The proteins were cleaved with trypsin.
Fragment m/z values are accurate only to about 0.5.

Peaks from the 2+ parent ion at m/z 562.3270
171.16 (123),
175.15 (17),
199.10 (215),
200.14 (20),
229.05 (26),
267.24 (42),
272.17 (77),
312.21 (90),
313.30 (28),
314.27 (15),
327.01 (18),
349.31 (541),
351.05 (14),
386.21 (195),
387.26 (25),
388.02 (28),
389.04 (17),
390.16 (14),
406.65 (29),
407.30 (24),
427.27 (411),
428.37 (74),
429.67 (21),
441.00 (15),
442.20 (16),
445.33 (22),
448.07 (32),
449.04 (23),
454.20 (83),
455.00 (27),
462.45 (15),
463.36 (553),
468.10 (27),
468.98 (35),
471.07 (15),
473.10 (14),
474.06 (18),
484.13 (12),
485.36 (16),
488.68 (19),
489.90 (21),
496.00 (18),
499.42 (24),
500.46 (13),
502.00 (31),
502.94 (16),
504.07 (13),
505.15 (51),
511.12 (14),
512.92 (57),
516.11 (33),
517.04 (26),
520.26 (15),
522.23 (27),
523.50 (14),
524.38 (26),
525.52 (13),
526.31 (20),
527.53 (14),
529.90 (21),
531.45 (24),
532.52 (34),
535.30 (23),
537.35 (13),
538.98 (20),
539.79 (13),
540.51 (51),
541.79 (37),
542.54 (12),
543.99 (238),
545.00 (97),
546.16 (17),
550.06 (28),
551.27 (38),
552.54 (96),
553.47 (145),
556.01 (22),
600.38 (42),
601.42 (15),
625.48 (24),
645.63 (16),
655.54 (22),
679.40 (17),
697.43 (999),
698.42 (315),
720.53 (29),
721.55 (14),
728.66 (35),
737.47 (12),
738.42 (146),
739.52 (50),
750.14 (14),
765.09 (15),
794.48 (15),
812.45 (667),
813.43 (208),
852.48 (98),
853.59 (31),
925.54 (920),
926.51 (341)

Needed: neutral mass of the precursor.
M = (m/z − 1.00728) × 2 = 1122.639 Da.

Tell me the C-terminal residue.
R, arginine.

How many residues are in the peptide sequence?
A total of 10 residues.

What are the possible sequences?
- VVIDPTINPR (confidence 99%)

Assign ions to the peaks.
697.43 is y6; 925.54 is y8; 812.45 is y7; 463.36 is y8++; 349.31 is y6++; 427.27 is b4; 926.51 is y8 M+1; 698.42 is y6 M+1; 199.10 is b2; 813.43 is y7 M+1; 386.21 is y3; 738.42 is b7; 553.47 is prec-H2O++; 171.16 is a2; 852.48 is b8; 312.21 is b3; 454.20 is y8-H2O++; 272.17 is y2; 428.37 is b4 M+1; 739.52 is b7 M+1; 600.38 is y5; 853.59 is b8 M+1; 524.38 is b5; 387.26 is y3 M+1; 499.42 is y4; 625.48 is b6; 601.42 is y5 M+1

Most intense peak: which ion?
The peak at m/z 697.43 belongs to y6, i.e. the last 6 residues (PTINPR), charge 1+.

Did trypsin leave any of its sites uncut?
Missed cleavages: none.

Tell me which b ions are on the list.
b2, b3, b4, b5, b6, b7 and b8.

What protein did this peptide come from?
Acetyl-CoA carboxylase 1 (Acaca, Q5SWU9), residues 2093 to 2102.